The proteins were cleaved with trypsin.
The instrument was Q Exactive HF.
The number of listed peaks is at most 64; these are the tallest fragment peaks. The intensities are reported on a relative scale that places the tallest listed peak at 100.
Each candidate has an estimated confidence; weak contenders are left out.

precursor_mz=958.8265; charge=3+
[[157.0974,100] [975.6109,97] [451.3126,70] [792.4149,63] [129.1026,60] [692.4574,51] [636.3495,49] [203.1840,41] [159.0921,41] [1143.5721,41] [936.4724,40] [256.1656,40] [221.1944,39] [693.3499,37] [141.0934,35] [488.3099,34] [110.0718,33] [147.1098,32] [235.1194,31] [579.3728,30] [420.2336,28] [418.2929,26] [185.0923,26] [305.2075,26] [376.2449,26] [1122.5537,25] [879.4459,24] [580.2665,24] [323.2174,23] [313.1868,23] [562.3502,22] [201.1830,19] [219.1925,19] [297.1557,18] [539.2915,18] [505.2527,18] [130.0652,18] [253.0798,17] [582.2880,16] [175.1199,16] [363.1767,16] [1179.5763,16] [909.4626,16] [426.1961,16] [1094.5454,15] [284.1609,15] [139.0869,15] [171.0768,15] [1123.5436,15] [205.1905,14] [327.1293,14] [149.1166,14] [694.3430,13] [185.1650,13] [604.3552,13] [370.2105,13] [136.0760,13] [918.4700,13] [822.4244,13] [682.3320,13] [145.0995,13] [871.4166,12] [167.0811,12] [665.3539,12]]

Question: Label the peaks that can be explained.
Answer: 159.0921 is Imm-W, 284.1609 is internal PSV, 420.2336 is b1, 451.3126 is y1, 488.3099 is y6++, 562.3502 is y2-NH3, 579.3728 is y2, 580.2665 is b2, 665.3539 is a3, 692.4574 is y3, 693.3499 is b3, 792.4149 is b4, 879.4459 is b5, 918.4700 is b6-H2O, 936.4724 is b6, 975.6109 is y6, 1122.5537 is b7, 1179.5763 is b8

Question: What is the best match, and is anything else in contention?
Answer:
1. [iTRAQ8plex]-DC[Carbamidomethyl]IVSGWGTTSEGGSTPSVLQK[iTRAQ8plex] - 99%

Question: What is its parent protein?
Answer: Trypsin (C7M84_012957, A0A3R7M720), residues 157 to 178; the same sequence is also encoded elsewhere (other genes: 10).

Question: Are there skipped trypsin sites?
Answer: Zero missed sites.

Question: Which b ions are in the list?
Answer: b1, b2, b3, b4, b5, b6, b7 and b8.